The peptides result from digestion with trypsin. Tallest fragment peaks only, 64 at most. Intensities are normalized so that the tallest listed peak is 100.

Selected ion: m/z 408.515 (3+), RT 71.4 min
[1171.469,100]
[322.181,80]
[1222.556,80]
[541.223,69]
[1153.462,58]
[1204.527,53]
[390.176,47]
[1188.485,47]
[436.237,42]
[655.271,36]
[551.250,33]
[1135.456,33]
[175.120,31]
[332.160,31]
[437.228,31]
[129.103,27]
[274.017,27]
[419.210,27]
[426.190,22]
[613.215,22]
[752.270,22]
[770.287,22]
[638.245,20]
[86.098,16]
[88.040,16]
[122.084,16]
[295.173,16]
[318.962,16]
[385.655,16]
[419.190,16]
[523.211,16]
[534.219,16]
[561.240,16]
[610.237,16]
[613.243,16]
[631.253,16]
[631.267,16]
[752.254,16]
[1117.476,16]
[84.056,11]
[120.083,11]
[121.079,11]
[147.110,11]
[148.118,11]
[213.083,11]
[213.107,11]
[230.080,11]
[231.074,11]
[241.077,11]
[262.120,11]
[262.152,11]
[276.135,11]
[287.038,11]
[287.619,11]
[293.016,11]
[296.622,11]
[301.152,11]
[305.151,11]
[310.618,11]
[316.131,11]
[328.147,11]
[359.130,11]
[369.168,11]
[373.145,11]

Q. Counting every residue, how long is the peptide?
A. Number of residues: 10.

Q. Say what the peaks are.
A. y1 +R 175.12, y2 +F 322.18, y3 +N 436.24, y4 +D 551.25, y4 2+ 276.14, y7 2+ +GDN 419.19, y2-NH3 305.15, y3-NH3 419.21, y4-NH3 534.22, b2-H2O 241.08, b3-H2O 369.17, b4-H2O 426.19, b5-H2O 541.22, b6-H2O 655.27, b6-H2O 2+ 328.15, b7-H2O 770.29, b7-H2O 2+ 385.66, KGD internal 301.15, Imm-D 88.04, Imm-F 120.08

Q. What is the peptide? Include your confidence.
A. EEKGDNDNFR, probability 99%

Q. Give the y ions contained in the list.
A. y1, y2, y3, y4 and y7.